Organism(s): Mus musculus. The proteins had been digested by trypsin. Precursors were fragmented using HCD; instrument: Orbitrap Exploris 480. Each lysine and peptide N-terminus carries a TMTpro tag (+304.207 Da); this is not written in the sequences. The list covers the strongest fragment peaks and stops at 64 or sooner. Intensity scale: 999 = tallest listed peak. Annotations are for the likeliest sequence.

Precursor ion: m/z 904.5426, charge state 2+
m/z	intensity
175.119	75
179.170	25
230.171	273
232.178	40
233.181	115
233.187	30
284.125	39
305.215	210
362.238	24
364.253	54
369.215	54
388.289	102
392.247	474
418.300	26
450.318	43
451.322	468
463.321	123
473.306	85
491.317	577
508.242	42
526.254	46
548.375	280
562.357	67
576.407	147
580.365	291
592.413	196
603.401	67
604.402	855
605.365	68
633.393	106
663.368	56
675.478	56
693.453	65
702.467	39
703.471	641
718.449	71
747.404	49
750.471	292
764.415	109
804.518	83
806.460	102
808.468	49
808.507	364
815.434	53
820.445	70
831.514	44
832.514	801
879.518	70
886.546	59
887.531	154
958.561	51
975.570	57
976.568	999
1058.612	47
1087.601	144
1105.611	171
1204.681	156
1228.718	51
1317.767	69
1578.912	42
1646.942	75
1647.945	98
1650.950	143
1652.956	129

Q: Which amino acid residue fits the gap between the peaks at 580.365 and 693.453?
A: Observed 113.088, residue mass 113.084, matched to leucine or isoleucine (L/I).

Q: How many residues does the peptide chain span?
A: 11 amino acid residues.

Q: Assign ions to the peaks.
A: y1 451.322, y2 580.365, y3 693.453, y4 750.471, y5 879.518, y6 976.568, y7 1105.611, y8 1204.681, y9 1317.767, b1 392.247, b2 491.317, b3 604.402, b4 703.471, b5 832.514, b7 1058.612, b9 1228.718, y2-H2O 562.357, y6-H2O 958.561, y7-H2O 1087.601, b2-H2O 473.306, a1 364.253, a2 463.321, a3 576.407, a4 675.478, a5 804.518, PEG internal 284.125, PEGIE internal 526.254, cleaved tag 305.215

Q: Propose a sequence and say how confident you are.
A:
1) SVIVEPEGIEK (99%)

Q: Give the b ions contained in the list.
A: b1, b2, b3, b4, b5, b7 and b9.

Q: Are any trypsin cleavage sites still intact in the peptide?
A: None present.